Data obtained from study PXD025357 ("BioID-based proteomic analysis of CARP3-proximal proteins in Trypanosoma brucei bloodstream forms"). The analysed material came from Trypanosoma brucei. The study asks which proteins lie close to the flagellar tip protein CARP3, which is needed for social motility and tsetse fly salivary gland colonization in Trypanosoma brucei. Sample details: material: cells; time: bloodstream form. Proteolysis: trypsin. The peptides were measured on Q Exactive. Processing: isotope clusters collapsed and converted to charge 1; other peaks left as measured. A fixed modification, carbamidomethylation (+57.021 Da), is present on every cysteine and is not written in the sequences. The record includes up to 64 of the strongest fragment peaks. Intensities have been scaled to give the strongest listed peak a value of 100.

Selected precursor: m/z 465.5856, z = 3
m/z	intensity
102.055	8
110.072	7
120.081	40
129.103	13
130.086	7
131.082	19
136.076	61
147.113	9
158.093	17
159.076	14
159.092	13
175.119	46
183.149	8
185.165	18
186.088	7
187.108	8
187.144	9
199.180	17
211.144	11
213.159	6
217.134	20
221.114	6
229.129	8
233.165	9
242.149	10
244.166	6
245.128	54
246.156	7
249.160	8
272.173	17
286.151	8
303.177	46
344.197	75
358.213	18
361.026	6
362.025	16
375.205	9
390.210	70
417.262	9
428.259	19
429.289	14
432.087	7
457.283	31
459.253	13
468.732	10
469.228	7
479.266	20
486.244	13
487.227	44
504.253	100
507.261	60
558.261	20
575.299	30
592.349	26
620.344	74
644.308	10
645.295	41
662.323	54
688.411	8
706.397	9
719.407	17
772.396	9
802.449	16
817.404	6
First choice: IPFVYISANSGAR
Assignment confidence: 0.99
Share of listed intensity explained: 74%; Protein: Acetyl-CoA carboxylase, putative (Tb08.10K10.720, Q57YR7); Protein positions: 1559-1571; Organism: Trypanosoma brucei
Marked peaks:
y5+: 504.25
int. PFV: 344.20
b5+: 620.34
y4+: 390.21
immonium Y: 136.08
int. PFVY: 507.26
y7+: 662.32
int. PF: 245.13
y3+: 303.18
y1+: 175.12
y5-NH3+: 487.23
y7-NH3+: 645.30
immonium F: 120.08
b4+: 457.28
a5+: 592.35
int. PF-CO: 217.13
y6-NH3+: 558.26
int. SA-CO: 131.08
b3+: 358.21
y1-NH3+: 158.09
b7-H2O+: 802.45
a4+: 429.29
int. SA: 159.08
y5-H2O+: 486.24
b2+: 211.14
y7-H2O+: 644.31
y2-NH3+: 229.13
y3-NH3+: 286.15
a2+: 183.15
y2+: 246.16
int. AN: 186.09